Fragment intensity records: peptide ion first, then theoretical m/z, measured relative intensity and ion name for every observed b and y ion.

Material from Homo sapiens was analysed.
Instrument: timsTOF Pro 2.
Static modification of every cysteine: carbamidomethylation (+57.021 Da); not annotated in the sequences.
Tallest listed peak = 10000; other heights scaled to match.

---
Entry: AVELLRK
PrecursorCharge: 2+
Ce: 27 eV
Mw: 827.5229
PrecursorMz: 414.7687
mz: [658.425, 529.382, 416.298, 757.493, 303.214]
intensity: [10000, 5537, 2141, 1566, 1462]
ion: ["y5", "y4", "y3", "y6", "y2"]

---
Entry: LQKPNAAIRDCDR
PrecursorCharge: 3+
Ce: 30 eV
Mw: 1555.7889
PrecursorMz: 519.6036
mz: [594.283, 658.330, 545.757, 450.177, 453.217, 488.735, 290.146, 565.203, 417.698, 834.389, 242.150, 721.305, 467.298]
intensity: [10000, 3330, 3267, 3125, 737, 686, 673, 356, 331, 318, 305, 280, 153]
ion: ["y10^2", "y11^2", "y9^2", "y3", "y7^2", "y8^2", "y2", "y4", "y6^2", "y6", "b2", "y5", "b4"]

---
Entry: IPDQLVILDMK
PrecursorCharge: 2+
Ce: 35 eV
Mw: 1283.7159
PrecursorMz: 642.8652
mz: [454.230, 666.382, 619.348, 393.180, 718.417, 278.153, 1074.586, 506.264, 567.314, 959.559, 831.501, 779.466, 1171.639, 326.171, 892.550, 1007.577, 211.144, 1138.618]
intensity: [10000, 9766, 7339, 7280, 7134, 6577, 6548, 6401, 4153, 3977, 3625, 3101, 2515, 2280, 1433, 1228, 731, 351]
ion: ["b4", "b6", "y5", "y3", "y6", "y2", "y9", "y4", "b5", "y8", "y7", "b7", "y10", "b3", "b8", "b9", "b2", "b10"]